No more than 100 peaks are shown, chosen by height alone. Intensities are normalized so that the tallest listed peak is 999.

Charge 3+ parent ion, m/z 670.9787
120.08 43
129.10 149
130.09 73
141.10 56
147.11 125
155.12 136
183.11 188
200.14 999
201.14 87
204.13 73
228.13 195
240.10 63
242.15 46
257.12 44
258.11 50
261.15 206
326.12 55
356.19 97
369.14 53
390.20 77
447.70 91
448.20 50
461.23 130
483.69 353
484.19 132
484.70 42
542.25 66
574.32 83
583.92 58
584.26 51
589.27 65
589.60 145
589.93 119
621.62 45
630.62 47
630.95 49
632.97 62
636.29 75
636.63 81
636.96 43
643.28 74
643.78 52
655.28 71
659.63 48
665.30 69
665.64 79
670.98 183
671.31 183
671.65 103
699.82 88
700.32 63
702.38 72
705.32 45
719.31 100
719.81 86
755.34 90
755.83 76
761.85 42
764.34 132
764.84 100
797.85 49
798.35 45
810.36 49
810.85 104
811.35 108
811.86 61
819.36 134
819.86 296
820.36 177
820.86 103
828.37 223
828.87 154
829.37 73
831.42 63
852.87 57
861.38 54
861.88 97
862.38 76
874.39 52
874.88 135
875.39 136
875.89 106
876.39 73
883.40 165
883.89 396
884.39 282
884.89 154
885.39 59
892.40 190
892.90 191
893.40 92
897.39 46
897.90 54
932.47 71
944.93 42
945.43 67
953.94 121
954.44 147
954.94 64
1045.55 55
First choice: NLQQEISDLTEQIAEGGK and a calcium ion in place of two protons (+37.947 Da), position not fixed by the fragments (confidence 0.90)
Precursor neutral mass: 2009.914 Da
Ion assignments: 129.10 is y1-H2O+; 130.09 is y1-NH3+; 147.11 is y1+; 200.14 is a2+; 201.14 is a2+ 13C; 204.13 is y2+; 228.13 is b2+; 240.10 is int. QE-H2O; 242.15 is int. LQ; 257.12 is int. QQ; 258.11 is int. QE; 261.15 is y3+; 356.19 is b3+; 390.20 is y4+; 461.23 is y5+; 574.32 is y6+; 632.97 is y17+++; 643.28 is y12++; 643.78 is y12++ 13C; 665.30 is parent-NH3+++; 665.64 is parent-NH3+++ 13C; 670.98 is parent+++; 671.31 is parent+++ 13C; 671.65 is parent+++ 13C2; 699.82 is y13++; 700.32 is y13++ 13C; 702.38 is y7+; 755.34 is y14-H2O++; 764.34 is y14++; 764.84 is y14++ 13C; 819.36 is y15-H2O++; 819.86 is y15-NH3++; 820.36 is y15-NH3++ 13C; 820.86 is y15-NH3++ 13C2; 828.37 is y15++; 828.87 is y15++ 13C; 829.37 is y15++ 13C2; 831.42 is y8+; 883.40 is y16-H2O++; 883.89 is y16-NH3++; 884.39 is y16-NH3++ 13C; 884.89 is y16-NH3++ 13C2; 885.39 is y16-NH3++ 13C3; 892.40 is y16++; 892.90 is y16++ 13C; 893.40 is y16++ 13C2; 932.47 is y9+; 1045.55 is y10+

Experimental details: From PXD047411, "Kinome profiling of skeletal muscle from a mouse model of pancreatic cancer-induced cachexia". Sample organism: Mus musculus. Conditions of this sample: strain: C57BL/6J; material: quadriceps muscle; extract: multiplexed kinase inhibitor bead enrichment. The protease used was trypsin. The measurements used Q Exactive HF as the mass spectrometer and HCD for fragmentation.